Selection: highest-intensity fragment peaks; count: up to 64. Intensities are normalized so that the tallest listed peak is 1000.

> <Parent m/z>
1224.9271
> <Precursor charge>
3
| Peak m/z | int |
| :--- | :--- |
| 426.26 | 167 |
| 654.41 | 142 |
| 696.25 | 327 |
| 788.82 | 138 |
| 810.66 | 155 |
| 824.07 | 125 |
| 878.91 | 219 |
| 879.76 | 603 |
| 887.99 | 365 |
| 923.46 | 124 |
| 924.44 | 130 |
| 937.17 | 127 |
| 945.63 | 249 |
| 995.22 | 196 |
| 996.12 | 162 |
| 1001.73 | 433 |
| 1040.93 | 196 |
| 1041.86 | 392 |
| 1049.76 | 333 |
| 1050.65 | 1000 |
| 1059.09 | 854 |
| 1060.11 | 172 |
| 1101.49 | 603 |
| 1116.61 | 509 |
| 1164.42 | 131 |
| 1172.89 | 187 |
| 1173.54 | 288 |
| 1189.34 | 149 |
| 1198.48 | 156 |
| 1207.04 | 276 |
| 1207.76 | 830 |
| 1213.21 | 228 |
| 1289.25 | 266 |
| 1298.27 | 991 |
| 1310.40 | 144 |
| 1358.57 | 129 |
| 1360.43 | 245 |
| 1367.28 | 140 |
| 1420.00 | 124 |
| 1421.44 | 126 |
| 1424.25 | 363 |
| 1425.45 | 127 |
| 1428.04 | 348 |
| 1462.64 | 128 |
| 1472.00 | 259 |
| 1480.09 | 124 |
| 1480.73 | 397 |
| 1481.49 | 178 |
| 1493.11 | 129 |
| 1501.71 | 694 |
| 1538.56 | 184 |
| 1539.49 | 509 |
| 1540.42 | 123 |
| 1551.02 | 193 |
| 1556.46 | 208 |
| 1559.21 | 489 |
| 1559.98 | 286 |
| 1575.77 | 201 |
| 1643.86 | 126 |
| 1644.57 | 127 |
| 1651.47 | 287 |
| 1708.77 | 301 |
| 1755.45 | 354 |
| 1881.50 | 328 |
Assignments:
| m/z | ion |
|---|---|
| 696.25 | y6 |
| 810.66 | y7 |
| 923.46 | y8 |
| 1360.43 | y12 |
| 1575.77 | y14 |
| 824.07 | y15++ |
| 887.99 | y16++ |
| 945.63 | y17++ |
| 995.22 | y18++ |
| 1059.09 | y19++ |
| 1116.61 | y20++ |
| 1173.54 | y21++ |
| 1298.27 | y23++ |
| 1428.04 | y25++ |
| 1501.71 | y26++ |
| 1001.73 | y26+++ |
| 1559.21 | y27++ |
| 1651.47 | y29++ |
| 1101.49 | y29+++ |
| 1708.77 | y30++ |
| 1049.76 | b18++ |
| 878.91 | y16-H2O++ |
| 1289.25 | y23-H2O++ |
| 426.26 | b4-NH3 |
| 654.41 | b6-NH3 |
| 1198.48 | b10-NH3 |
Best candidate: QQDALDFFLHLIDQVDQANTGNHELNPFTGFK
Match confidence: high
Next best: none found
Modifications: none
Molecular formula: C165H242N44O52
Calculated mass: 3671.7645 Da
Backbone bonds with an ion: 18 of 31
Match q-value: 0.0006
Protein: Ubiquitin carboxyl-terminal hydrolase (Os01g0177200, Q0JQ79)
Protein's organism: Oryza sativa
Measured neutral mass: 3671.759 Da

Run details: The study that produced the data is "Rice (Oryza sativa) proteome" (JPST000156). Taxonomy: Oryza sativa. Sample conditions: material: undifferentiated cultured cells; extract: tryptic digest. Digestion was done with trypsin. Spectrometer: LTQ Orbitrap. MS2 resolution: low (0.5 m/z tolerance).